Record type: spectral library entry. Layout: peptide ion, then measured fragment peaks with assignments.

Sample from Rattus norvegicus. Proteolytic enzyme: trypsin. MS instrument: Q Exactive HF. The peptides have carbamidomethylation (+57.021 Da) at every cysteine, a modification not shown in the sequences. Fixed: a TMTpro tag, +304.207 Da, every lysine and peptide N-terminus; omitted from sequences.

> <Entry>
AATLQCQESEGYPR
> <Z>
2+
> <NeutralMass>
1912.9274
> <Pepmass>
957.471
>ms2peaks
175.119;15 [y1]
230.170;22
233.180;18
255.145;55 [y2-17]
272.171;34 [y2]
305.214;24 [intact tag]
348.256;25 [a1]
376.251;88 [b1]
447.288;48 [b2]
492.256;97 [y4]
548.336;53 [b3]
661.420;44 [b4]
708.331;72 [y6]
789.478;58 [b5]
837.373;20 [y7]
948.466;29 [prec-18^2]
949.513;19 [b6]
965.431;20 [y8]
1077.567;16 [b7]
1125.462;54 [y9]
1206.610;28 [b8]
1236.495;14 [y10-17]
1253.521;60 [y10]
1293.642;10 [b9]
1366.605;56 [y11]
1422.685;18 [b10]
1467.652;72 [y12]
1479.707;17 [b11]
1538.689;104 [y13]
1609.727;35
1642.769;15 [b12]
1681.760;33
1684.769;34
1712.781;17
1735.773;45
1739.785;77
1752.794;494
1756.807;574
1781.792;33
1784.802;31
1868.904;14
1913.931;1000 [prec]
Conf.: near certain